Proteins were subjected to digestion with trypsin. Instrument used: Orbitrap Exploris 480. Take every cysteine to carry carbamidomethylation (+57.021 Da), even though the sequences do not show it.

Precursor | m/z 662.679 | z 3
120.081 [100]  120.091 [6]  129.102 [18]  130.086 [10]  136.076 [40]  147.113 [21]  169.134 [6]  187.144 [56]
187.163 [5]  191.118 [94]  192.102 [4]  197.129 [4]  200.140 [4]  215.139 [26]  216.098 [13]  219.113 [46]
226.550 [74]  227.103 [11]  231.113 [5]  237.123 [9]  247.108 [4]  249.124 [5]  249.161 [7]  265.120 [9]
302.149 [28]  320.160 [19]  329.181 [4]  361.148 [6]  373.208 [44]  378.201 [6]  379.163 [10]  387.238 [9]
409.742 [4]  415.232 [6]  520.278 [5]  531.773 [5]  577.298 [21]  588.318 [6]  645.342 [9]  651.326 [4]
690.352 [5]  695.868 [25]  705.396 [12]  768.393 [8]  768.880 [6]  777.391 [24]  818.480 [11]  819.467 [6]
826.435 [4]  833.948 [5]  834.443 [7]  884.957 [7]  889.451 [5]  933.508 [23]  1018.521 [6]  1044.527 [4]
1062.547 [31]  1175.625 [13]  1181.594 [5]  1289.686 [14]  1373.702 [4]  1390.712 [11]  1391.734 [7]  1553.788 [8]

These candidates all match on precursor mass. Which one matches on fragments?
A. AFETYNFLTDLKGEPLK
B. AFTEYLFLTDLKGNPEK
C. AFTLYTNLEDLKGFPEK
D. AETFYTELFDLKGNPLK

C - AFTLYTNLEDLKGFPEK. The matched b and y ions number 2 for A, 5 for B, 21 for C and 1 for D.

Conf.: very strong, 99%
Fragment annotation: F immonium at 120.08, y1-H2O at 129.10, y1-NH3 at 130.09, Y immonium at 136.08, y1 at 147.11, int. TL-CO at 187.14, a2 at 191.12, int. TL-H2O at 197.13, int. TL at 215.14, int. TN at 216.10, b2 at 219.11, int. PE at 227.10, int. FT-H2O at 231.11, int. YT-CO at 237.12, int. YT-H2O at 247.11, int. FT at 249.12, int. YT at 265.12, b3-H2O at 302.15, b3 at 320.16, int. TNL at 329.18, int. YTN-H2O at 361.15, y3 at 373.21, int. TLY at 378.20, int. YTN at 379.16, y7²⁺ at 409.74, b4-H2O at 415.23, y4 at 520.28, y9²⁺ at 531.77, y5 at 577.30, y10²⁺ at 588.32, y11²⁺ at 645.34, y12²⁺ at 695.87, y6 at 705.40, y13-H2O²⁺ at 768.39, y13-NH3²⁺ at 768.88, y13²⁺ at 777.39, y7 at 818.48, y14²⁺ at 833.95, y14²⁺ 13C at 834.44, y8 at 933.51, y9-H2O at 1044.53, y9 at 1062.55, y10 at 1175.63, y11 at 1289.69, y12-NH3 at 1373.70, y12 at 1390.71, b12-H2O at 1391.73, y13 at 1553.79